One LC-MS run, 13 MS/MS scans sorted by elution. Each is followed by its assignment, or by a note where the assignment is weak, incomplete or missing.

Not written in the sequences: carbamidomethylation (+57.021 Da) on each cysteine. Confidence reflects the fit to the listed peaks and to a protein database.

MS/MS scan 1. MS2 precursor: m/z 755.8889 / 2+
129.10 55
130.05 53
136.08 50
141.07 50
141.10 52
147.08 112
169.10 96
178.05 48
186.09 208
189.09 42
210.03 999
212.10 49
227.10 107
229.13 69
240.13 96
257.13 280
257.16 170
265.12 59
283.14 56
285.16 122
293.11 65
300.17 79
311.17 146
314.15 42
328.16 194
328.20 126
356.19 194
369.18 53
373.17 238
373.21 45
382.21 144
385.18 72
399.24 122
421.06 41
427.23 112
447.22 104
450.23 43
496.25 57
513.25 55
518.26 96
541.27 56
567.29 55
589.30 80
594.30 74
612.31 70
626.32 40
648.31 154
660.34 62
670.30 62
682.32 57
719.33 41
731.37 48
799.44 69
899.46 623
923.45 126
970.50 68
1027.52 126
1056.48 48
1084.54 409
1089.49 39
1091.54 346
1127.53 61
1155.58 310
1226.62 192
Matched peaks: 447.22 = y5, 518.26 = y6 +A, 589.30 = y7 +A, 660.34 = y8 +A, 731.37 = y9 +A, 899.46 = y11 +PA, 450.23 = y11^2, 970.50 = y12 +A, 1027.52 = y13 +G, 1084.54 = y14 +G, 1155.58 = y15 +A, 1226.62 = y16 +A, 186.09 = b3 +GGA, 285.16 = b4 +V, 356.19 = b5 +A, 427.23 = b6 +A, 541.27 = b8 +GG, 612.31 = b9 +A, 129.10 = y1-H2O, 373.17 = y4-NH3, 594.30 = b9-H2O, 257.16 = a4, 328.20 = a5, 399.24 = a6, 141.10 = internal AP-CO, 169.10 = internal AP, 240.13 = internal APA, 257.13 = internal AAGG, 283.14 = internal GGAP, 311.17 = internal APAA, 382.21 = internal PAAAA
Best candidate: GGAVAAGGAPAAAAAGGDAK [0.99]
PTMs: none
Precursor mass error: +6.4 ppm
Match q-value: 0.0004
Specificity: one end was not made by the enzyme

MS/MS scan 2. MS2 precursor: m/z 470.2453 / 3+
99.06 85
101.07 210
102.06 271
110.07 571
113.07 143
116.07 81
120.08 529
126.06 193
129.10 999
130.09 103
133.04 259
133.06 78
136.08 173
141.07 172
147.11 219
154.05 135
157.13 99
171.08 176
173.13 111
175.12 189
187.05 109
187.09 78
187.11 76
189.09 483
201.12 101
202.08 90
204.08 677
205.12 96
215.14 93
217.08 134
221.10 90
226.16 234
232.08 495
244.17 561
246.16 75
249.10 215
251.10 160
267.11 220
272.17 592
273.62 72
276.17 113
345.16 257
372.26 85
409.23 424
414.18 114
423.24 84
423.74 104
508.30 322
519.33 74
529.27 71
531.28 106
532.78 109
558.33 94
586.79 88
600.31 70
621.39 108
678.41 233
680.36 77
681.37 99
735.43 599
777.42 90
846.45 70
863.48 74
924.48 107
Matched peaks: 175.12 = y1 +R, 272.17 = y2 +P, 409.23 = y3 +H, 205.12 = y3^2, 508.30 = y4 +V, 621.39 = y5 +L, 678.41 = y6 +G, 735.43 = y7 +G, 863.48 = y8 +Q, 532.78 = y10^2 +SN, 232.08 = b2 +CA, 345.16 = b3 +L, 846.45 = y8-NH3, 423.74 = y8-NH3^2, 414.18 = b4-H2O, 133.04 = a1, 204.08 = a2, 173.13 = internal LS-CO, 201.12 = internal LS, 202.08 = internal SN, 101.07 = immonium Q, 110.07 = immonium H
Best candidate: CALSNQGGLVHPR [0.99]
PTMs: only the fixed ones
Precursor mass error: +7.1 ppm
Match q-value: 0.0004
Specificity: one end was not made by the enzyme

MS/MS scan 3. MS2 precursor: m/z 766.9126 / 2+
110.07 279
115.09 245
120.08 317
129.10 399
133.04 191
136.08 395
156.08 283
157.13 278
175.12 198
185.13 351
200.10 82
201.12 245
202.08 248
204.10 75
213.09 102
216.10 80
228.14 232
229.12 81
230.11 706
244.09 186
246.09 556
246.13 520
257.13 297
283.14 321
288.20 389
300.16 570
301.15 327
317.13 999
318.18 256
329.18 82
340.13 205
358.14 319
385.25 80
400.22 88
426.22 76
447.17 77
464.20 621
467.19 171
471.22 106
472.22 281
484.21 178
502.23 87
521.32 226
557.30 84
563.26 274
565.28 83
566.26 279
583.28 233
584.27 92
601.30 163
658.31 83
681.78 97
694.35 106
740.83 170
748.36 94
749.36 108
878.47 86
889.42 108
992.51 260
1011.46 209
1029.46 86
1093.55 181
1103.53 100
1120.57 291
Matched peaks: 521.32 = y4, 878.47 = y7 +DEI, 992.51 = y8 +N, 1120.57 = y9 +Q, 185.13 = b2 +LA, 300.16 = b3 +D, 129.10 = y1-H2O, 1103.53 = y9-NH3, 157.13 = a2, 120.08 = immonium F
Best candidate: LADLQNDEIAFRK [0.99]
PTMs: none
Precursor mass error: +7.3 ppm
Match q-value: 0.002
Specificity: one end was not made by the enzyme

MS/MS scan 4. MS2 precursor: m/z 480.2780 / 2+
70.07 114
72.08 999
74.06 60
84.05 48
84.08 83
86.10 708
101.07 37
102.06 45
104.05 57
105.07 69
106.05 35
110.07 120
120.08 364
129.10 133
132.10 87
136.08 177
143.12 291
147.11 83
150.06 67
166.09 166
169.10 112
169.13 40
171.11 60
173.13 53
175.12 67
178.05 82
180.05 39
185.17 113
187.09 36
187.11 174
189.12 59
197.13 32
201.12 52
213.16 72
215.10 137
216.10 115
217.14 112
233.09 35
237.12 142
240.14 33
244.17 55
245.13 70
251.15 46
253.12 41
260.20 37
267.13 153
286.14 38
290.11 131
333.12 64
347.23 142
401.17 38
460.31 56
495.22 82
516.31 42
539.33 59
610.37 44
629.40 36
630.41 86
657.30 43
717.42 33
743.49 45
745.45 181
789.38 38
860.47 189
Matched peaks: 147.11 = y1 +K, 260.20 = y2 +L, 347.23 = y3 +S, 460.31 = y4 +I, 630.41 = y6 +GL, 745.45 = y7 +D, 860.47 = y8 +D, 215.10 = b2 +VD, 129.10 = y1-H2O, 187.11 = a2, 286.14 = internal DGL, 401.17 = internal DDGL, 72.08 = immonium V, 84.08 = immonium K-NH3, 86.10 = immonium L/I
Best candidate: VDDGLISLK [0.99]
PTMs: none
Precursor mass error: +8.3 ppm
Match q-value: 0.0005
Specificity: one end was not made by the enzyme

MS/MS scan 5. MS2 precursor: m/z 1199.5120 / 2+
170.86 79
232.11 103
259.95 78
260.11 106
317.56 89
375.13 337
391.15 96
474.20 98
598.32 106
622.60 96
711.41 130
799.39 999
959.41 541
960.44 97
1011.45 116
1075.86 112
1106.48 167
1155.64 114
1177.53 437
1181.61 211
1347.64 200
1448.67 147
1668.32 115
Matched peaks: 799.39 = y7, 959.41 = y8 +C, 1106.48 = y9 +F, 1177.53 = y10 +A, 1347.64 = y12 +GI, 1448.67 = y13 +T, 260.11 = b2 +CV, 375.13 = b3 +D, 474.20 = b4 +V, 232.11 = a2
Best candidate: CVDVDECATGIAFCPPGNVCR picked at isotope +1 [0.90]
PTMs: only the fixed ones
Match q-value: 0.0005

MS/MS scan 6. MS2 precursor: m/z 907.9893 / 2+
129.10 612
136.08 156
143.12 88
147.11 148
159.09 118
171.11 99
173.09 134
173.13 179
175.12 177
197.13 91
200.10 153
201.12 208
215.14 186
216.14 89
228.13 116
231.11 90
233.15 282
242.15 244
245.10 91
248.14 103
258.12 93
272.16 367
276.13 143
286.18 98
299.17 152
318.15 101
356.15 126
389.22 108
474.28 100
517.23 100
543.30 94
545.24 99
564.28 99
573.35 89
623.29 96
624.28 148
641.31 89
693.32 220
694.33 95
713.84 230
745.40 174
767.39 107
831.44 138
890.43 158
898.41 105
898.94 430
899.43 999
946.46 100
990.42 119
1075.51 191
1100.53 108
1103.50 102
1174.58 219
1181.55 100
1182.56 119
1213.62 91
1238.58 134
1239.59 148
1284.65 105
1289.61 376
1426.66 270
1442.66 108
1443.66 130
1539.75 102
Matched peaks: 233.15 = y2 +TI, 543.30 = b5, 745.40 = b7 +TT, 1100.53 = b10 +PEE, 1213.62 = b11 +I, 1284.65 = b12 +A, 215.14 = y2-H2O, 286.18 = y3-H2O
Best candidate: MSKPVTTPEEIAQVATI [0.90]
PTMs: none
Precursor mass error: +8.0 ppm
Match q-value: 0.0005
Specificity: one end was not made by the enzyme

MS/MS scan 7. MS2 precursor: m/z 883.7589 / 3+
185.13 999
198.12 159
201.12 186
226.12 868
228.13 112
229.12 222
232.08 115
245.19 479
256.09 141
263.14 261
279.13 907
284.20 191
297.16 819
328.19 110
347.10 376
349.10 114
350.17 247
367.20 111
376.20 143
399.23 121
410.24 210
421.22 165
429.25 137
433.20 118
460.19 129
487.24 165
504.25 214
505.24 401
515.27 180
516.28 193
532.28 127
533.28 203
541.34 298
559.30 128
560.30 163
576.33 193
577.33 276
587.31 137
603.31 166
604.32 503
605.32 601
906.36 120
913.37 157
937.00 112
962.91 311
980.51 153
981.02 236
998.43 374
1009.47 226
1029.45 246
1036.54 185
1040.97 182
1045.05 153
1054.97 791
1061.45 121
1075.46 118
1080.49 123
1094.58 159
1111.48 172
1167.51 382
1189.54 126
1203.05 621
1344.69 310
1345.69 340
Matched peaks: 245.19 = y2 +IL, 541.34 = y5 +PQA, 185.13 = b2 +AI, 284.20 = b3 +V, 399.23 = b4 +D, 1029.45 = b9, 998.43 = b17^2, 1054.97 = b18^2 +I, 1167.51 = b20^2 +PQ, 1203.05 = b21^2 +A, 297.16 = internal PQA, 328.19 = internal IVD, 410.24 = internal IPQA
Best candidate: AIVDCGFEHPSEVQHECIPQAIL [0.90]
PTMs: only the fixed ones
Precursor mass error: +7.0 ppm
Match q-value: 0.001
Specificity: one end was not made by the enzyme

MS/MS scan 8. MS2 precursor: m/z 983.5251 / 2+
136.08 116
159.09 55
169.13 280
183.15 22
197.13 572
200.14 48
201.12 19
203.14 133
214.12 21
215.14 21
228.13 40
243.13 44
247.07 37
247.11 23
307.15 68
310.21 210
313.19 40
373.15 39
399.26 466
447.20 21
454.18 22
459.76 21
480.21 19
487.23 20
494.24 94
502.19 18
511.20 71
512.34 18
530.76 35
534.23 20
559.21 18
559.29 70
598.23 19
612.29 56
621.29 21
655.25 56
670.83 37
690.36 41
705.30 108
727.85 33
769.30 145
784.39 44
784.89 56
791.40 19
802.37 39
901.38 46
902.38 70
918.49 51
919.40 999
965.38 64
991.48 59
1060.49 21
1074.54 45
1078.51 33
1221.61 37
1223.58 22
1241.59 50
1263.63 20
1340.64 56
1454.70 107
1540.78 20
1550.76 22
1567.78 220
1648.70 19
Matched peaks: 203.14 = y2 +IA, 399.26 = y4 +PV, 512.34 = y5 +I, 494.24 = b4, 690.36 = b6 +PV, 791.40 = b7 +T, 991.48 = b9 +EA, 1078.51 = b10 +S, 1241.59 = b11 +Y, 621.29 = b11^2, 1340.64 = b12 +V, 670.83 = b12^2, 1454.70 = b13 +N, 727.85 = b13^2, 1567.78 = b14 +I, 784.39 = b14^2, 487.23 = b9-H2O^2, 1060.49 = b10-H2O, 530.76 = b10-H2O^2, 1223.58 = b11-H2O, 612.29 = b11-H2O^2, 1550.76 = b14-NH3, 201.12 = a2, 310.21 = internal IPV, 136.08 = immonium Y, 784.89 = b14^2 iso1
Best candidate: IDHQPVTEASYVNIPVIA [0.99]
PTMs: none
Precursor mass error: +7.6 ppm
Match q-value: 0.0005
Specificity: one end was not made by the enzyme

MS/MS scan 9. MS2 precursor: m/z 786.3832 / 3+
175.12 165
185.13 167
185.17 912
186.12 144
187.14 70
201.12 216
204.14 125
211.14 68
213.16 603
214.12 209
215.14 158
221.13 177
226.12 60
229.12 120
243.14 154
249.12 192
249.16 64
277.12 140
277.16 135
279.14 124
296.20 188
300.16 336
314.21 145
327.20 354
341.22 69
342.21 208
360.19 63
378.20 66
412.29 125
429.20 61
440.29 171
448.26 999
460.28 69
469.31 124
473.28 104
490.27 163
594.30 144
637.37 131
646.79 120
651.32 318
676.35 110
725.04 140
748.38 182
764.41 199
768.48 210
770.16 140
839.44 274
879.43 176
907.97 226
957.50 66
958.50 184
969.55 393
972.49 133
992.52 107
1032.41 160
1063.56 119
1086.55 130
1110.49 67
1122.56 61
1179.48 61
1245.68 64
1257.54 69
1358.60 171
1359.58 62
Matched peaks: 175.12 = y1 +R, 594.30 = y5, 651.32 = y6 +G, 764.41 = y7 +L, 879.43 = y8 +D, 992.52 = y9 +L, 1063.56 = y10 +A, 748.38 = y14^2, 1032.41 = b10, 1179.48 = b11 +F, 646.79 = b12^2 +L
Best candidate: RMPDGSESGDFLALDLGGTNFR picked at isotope +2 [0.90]
PTMs: none
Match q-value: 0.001

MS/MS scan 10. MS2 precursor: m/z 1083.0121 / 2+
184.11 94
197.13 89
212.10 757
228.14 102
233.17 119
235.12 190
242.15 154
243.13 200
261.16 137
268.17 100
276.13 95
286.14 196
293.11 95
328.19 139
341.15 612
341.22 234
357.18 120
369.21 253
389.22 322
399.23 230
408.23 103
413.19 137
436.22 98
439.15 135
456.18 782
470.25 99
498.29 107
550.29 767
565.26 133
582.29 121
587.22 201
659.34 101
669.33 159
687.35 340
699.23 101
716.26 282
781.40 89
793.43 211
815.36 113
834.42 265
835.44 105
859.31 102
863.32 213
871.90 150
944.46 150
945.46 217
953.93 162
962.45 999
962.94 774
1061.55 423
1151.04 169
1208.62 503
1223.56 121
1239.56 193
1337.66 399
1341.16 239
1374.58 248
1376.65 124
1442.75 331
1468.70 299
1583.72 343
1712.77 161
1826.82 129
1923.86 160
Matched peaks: 550.29 = y5, 687.35 = y6 +H, 834.42 = y7 +F, 1061.55 = y9 +VQ, 1208.62 = y10 +F, 1337.66 = y11 +E, 669.33 = y11^2, 1468.70 = y12 +M, 1583.72 = y13 +D, 1826.82 = y15 +NE, 1923.86 = y16 +P, 242.15 = b3 +AGL, 582.29 = b6 +PNE, 944.46 = y8-H2O, 953.93 = y16-NH3^2, 436.22 = b5-NH3, 565.26 = b6-NH3, 268.17 = internal GLP, 341.15 = internal PNE, 369.21 = internal PTGI, 413.19 = internal QFH, 456.18 = internal PNED, 587.22 = internal PNEDM, 716.26 = internal PNEDME
Best candidate: AGLPNEDMEFVQFHPTGIY [0.99]
PTMs: none
Precursor mass error: +7.4 ppm
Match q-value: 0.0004
Specificity: one end was not made by the enzyme

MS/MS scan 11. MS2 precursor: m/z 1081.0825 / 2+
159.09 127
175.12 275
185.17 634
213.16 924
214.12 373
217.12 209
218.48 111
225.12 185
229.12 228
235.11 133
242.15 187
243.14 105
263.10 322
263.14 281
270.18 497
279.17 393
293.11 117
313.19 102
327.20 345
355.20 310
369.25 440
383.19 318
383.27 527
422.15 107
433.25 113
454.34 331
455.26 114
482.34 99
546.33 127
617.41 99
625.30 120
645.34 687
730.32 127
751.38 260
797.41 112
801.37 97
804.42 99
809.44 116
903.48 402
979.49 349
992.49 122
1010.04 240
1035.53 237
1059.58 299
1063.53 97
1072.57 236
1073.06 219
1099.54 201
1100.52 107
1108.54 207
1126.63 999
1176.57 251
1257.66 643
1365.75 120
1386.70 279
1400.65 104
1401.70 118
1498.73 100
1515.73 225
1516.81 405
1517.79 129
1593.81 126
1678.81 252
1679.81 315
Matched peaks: 175.12 = y1 +R, 645.34 = y5, 1126.63 = y10, 1593.81 = y14, 1010.04 = y18^2, 214.12 = b2 +(+43.01)-VA, 327.20 = b3 +I, 455.26 = b4 +Q, 1035.53 = b9, 1516.81 = b14, 1386.70 = b13-NH3, 1072.57 = prec-NH3^2, 313.19 = internal AIQ
Best candidate: (+43.01)-VAIQLNDTHPSLAIPELMR [0.70] or something else [0.30]

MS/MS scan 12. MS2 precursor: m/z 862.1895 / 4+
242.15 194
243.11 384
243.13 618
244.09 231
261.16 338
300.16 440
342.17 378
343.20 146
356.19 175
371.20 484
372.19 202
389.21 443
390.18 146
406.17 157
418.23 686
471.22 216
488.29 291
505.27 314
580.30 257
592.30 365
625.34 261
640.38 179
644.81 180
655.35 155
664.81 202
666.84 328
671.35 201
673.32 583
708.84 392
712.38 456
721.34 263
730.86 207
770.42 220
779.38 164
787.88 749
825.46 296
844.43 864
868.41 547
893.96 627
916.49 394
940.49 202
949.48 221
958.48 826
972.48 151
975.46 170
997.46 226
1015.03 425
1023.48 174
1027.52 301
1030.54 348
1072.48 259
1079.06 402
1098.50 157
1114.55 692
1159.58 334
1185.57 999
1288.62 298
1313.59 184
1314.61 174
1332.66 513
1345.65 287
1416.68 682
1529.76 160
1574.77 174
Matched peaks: 261.16 = y2 +NK, 389.21 = y3 +Q, 488.29 = y4 +V, 625.34 = y5 +H, 712.38 = y6 +S, 825.46 = y7 +L, 940.49 = y8 +D, 1027.52 = y9 +S, 1114.55 = y10 +S, 372.19 = y10^3, 1332.66 = y12 +FA, 666.84 = y12^2, 730.86 = y13^2 +Q, 1574.77 = y14 +N, 787.88 = y14^2, 844.43 = y15^2 +L, 893.96 = y16^2 +V, 958.48 = y17^2 +E, 1015.03 = y18^2 +L, 1079.06 = y20^2 +GA, 300.16 = b3 +ALD, 371.20 = b4 +A, 640.38 = b6 +LR, 916.49 = b8 +EF, 1030.54 = b9 +N, 1159.58 = b10 +E, 580.30 = b10^2, 1288.62 = b11 +E, 644.81 = b11^2, 1345.65 = b12 +G, 673.32 = b12^2, 1416.68 = b13 +A, 708.84 = b13^2, 1529.76 = b14 +L, 505.27 = y9-H2O^2, 779.38 = y14-NH3^2, 949.48 = y17-H2O^2, 664.81 = b12-NH3^2, 242.15 = internal GAL, 243.11 = internal NQ, 243.13 = internal LE, 244.09 = internal NE, 390.18 = internal NQF
Best candidate: ALDALREFNEEGALEVLNQFASSDLSHVQNK picked at isotope +1 [0.99]
PTMs: none
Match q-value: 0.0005

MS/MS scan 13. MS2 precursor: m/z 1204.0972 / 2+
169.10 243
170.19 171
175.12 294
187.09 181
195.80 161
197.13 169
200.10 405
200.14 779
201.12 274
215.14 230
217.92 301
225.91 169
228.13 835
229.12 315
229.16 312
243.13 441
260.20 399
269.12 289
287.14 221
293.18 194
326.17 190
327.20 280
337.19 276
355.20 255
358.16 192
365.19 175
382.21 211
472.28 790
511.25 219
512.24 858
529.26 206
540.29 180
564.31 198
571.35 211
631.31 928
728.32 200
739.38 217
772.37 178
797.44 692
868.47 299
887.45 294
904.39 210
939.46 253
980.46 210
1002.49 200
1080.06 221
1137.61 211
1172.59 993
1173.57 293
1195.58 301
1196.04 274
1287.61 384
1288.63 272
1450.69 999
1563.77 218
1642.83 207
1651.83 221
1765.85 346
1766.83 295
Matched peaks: 175.12 = y1 +R, 887.45 = y7, 1002.49 = y8 +D, 1172.59 = y10 +GI, 1287.61 = y11 +D, 1450.69 = y12 +Y, 1563.77 = y13 +L, 1765.85 = y15 +DS, 200.10 = b2 +QA, 287.14 = b3 +S, 529.26 = b5 +IE, 269.12 = b3-H2O, 382.21 = b4-H2O, 511.25 = b5-H2O, 512.24 = b5-NH3, 739.38 = b7-H2O, 1195.58 = prec-NH3^2
Best candidate: QASIEIDSLYDGIDFYTSITR [0.99]
PTMs: none
Precursor mass error: +8.6 ppm
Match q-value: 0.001
Specificity: one end was not made by the enzyme

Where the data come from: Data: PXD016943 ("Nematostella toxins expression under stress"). Source organism: Nematostella vectensis. Three female polyps per tube frozen in liquid nitrogen, lysed in 8 M urea/400 mM ammonium bicarbonate, centrifuged, BCA assay; 10 µg protein analysed by LC-MS/MS on Q Exactive Plus, label-free quantification, technical triplicates. Sample conditions: material: whole polyps (3 females pooled); strain: North Carolina population; treatment: control (20 °C, normal conditions). Proteins were digested with trypsin. Fragmentation | HCD.